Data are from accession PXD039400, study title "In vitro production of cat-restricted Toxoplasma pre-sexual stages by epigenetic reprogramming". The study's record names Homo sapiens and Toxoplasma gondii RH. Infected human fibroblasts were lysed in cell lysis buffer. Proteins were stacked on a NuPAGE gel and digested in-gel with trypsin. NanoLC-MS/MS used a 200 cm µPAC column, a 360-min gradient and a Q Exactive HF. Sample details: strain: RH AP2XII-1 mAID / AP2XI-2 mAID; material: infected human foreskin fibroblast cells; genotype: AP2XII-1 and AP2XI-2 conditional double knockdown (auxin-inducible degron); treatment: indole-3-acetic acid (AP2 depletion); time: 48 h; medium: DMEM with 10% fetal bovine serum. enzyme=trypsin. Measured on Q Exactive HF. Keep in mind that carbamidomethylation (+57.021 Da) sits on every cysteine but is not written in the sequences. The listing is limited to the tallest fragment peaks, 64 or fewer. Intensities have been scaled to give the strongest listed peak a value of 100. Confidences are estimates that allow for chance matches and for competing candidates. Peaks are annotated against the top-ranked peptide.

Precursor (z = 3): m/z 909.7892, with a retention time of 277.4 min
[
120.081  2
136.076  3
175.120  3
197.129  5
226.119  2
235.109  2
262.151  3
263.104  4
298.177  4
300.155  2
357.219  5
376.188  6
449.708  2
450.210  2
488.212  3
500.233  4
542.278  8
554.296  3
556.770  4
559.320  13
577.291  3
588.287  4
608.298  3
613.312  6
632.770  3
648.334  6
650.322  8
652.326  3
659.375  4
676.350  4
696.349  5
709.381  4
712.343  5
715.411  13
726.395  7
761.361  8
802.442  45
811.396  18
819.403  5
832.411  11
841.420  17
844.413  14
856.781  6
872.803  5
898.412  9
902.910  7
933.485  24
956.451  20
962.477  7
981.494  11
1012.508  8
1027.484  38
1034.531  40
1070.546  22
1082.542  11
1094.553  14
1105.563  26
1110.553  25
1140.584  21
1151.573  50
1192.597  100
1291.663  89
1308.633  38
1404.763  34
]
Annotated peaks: y1 +R 175.120; y2 +S 262.151; y5 +ISD 577.291; y6 +A 648.334; y7 +Y 811.396; y9 +AV 981.494; y10 +T 1082.542; y12 +PE 1308.633; b2 +DF 263.104; b3 +L 376.188; y13-H2O²⁺ 696.349; y14-NH3²⁺ 761.361; a2 235.109; imm F 120.081; imm Y 136.076
Peptide: DFLLPQQAYLETPETAVYAISDSR, probability 0.90
Mods: none
Share of listed intensity explained: 14%
Neutral mass: 2726.346 Da
Order not fixed by the main ion series: D1-F2, L4-T12, P13-E14, A16-V17, I20-D22